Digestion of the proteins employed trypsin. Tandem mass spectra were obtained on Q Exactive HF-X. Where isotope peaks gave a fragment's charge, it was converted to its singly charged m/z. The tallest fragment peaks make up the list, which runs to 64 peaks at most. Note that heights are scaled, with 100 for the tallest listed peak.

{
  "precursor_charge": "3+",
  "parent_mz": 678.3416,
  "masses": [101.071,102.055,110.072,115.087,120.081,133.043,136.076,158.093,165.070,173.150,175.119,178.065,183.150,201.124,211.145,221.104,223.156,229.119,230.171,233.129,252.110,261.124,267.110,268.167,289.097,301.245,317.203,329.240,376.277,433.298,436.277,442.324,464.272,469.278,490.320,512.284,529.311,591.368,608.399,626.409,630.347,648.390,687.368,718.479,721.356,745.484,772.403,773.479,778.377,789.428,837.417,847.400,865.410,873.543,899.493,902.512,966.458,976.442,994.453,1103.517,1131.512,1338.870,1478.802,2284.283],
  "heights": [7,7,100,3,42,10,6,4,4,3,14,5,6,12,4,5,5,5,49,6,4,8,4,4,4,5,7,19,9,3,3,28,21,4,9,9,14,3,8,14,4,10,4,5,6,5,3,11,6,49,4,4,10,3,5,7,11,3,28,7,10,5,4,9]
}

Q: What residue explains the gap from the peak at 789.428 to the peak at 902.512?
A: Subtraction gives 113.084, which matches the residue mass of leucine or isoleucine (L/I) (113.084).

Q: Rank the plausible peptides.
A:
#1 [TMT6plex]-SFPC[Carbamidomethyl]GSEHLPYPLGSR	99%

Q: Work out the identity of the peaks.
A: 102.06 immonium E, 110.07 immonium H, 120.08 immonium F, 133.04 immonium C(cam), 136.08 immonium Y, 158.09 y1-NH3, 175.12 y1, 183.15 internal LP-CO, 211.15 internal LP, 230.17 tag ion, 233.13 internal PY-CO, 261.12 internal PY, 267.11 internal EH, 268.17 internal PLG, 317.20 b1, 436.28 a2, 464.27 b2, 512.28 y5-NH3, 529.31 y5, 721.36 b4, 772.40 y7-NH3, 778.38 b5, 789.43 y7, 837.42 a6, 847.40 b6-H2O, 865.41 b6, 902.51 y8, 966.46 a7, 976.44 b7-H2O, 994.45 b7, 1103.52 a8, 1131.51 b8